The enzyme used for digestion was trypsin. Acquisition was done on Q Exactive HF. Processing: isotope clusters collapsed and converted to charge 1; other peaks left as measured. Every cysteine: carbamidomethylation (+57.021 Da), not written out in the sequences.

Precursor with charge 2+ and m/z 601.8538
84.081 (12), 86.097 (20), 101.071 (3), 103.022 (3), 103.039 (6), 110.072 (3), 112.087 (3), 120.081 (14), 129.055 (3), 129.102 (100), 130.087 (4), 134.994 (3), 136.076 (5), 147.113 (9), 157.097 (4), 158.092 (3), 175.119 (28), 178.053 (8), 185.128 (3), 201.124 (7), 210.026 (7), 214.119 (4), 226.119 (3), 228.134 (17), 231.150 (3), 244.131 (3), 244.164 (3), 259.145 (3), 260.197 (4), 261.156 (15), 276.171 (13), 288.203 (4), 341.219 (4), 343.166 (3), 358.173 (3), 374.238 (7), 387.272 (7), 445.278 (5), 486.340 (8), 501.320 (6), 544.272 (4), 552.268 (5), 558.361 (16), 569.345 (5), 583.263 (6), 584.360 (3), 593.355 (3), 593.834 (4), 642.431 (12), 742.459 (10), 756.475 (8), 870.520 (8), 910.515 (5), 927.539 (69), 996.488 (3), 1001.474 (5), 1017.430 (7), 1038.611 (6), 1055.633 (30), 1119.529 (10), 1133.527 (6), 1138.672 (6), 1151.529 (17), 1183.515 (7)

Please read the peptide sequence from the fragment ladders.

For precursor m/z 601.8538 and charge 2+: neutral mass 1201.693 Da.

Stepping through the y ions from the C-terminus, beginning from water plus a proton (19.018):
y1 175.119: +156.101 = R
y2 288.203: +113.084 = L/I
y3 387.272: +99.069 = V
y4 486.340: +99.068 = V
y? 642.431: +156.091 = a gap that fits R, or G + V (order open)
y? 756.475: +114.044 = N
y? 870.520: +114.045 = N
y? 927.539: +57.019 = G
y? 1055.633: +128.094 = K
MH+ exceeds the last y ion by 147.07, corresponding to F

Combined: FKGNN(156.091 Da)VVLR. These steps give only the mass of each gap. Mass does not tell L from I, so L stands for either.

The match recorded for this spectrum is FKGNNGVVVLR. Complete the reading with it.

156.091: GV, 156.090 by calculation
Calculated mass 1201.693 Da; observed 1201.693 Da.

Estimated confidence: 99%
Assigned peaks:
K-NH3 immonium: 84.08
L/I immonium: 86.10
R-NH3 immonium: 112.09
F immonium: 120.08
y1-NH3+: 158.09
y1+: 175.12
b2-NH3+: 259.15
b2+: 276.17
y2+: 288.20
y3+: 387.27
y4+: 486.34
y6+: 642.43
y7+: 756.48
y8+: 870.52
y9-NH3+: 910.52
y9+: 927.54
y10-NH3+: 1038.61
y10+: 1055.63